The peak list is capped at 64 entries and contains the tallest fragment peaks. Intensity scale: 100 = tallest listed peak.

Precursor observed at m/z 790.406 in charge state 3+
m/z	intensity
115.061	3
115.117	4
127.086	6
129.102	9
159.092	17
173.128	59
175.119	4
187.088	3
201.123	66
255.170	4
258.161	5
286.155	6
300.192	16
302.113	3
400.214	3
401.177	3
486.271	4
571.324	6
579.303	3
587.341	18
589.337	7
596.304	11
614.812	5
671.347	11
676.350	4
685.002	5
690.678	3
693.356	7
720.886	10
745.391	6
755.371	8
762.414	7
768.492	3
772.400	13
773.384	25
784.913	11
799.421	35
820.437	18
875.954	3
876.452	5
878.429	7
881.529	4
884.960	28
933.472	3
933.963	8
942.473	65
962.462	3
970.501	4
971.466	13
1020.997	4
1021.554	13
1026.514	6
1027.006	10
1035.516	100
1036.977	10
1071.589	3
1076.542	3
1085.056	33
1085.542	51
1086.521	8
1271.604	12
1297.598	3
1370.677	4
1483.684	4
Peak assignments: 587.341 -> y(4); 799.421 -> y(6); 400.214 -> y(6)²⁺; 614.812 -> y(10)²⁺; 720.886 -> y(12)²⁺; 784.913 -> y(13)²⁺; 820.437 -> y(14)²⁺; 884.960 -> y(15)²⁺; 942.473 -> y(16)²⁺; 1035.516 -> y(17)²⁺; 690.678 -> y(17)³⁺; 201.123 -> b(2); 300.192 -> b(3); 486.271 -> b(4); 129.102 -> y(1)-H2O; 875.954 -> y(15)-H2O²⁺; 876.452 -> y(15)-NH3²⁺; 933.472 -> y(16)-H2O²⁺; 933.963 -> y(16)-NH3²⁺; 1026.514 -> y(17)-H2O²⁺; 1027.006 -> y(17)-NH3²⁺; 1076.542 -> y(18)-NH3²⁺; 173.128 -> a(2); 258.161 -> int. VW-CO; 286.155 -> int. VW; 302.113 -> int. WD; 159.092 -> W immonium
Interpretation: SLVWDEAQVLTGRDPDFHRK (confident, 99%)
Modifications: none
Formula: C105H161N31O32
Intensity explained: 62%
Bond coverage: 10 of 19
Source protein: Catalase (Amuc_2070, B2UPA8)
Position in protein: 299-318
Precursor neutral mass: 2368.196 Da
Order not fixed by the main ion series: S1-L2, V9-L10, T11-D14, P15-D16, F17-K20

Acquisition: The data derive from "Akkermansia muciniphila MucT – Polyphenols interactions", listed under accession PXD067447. Biological source: Akkermansia muciniphila ATCC BAA-835. The sample: strain: MucT (ATCC BAA-835); material: cells; medium: basal medium; treatment: vehicle control; time: 21 h. The peptides result from digestion with trypsin. Peptides were fragmented with HCD and the spectra were recorded on Orbitrap Exploris 480.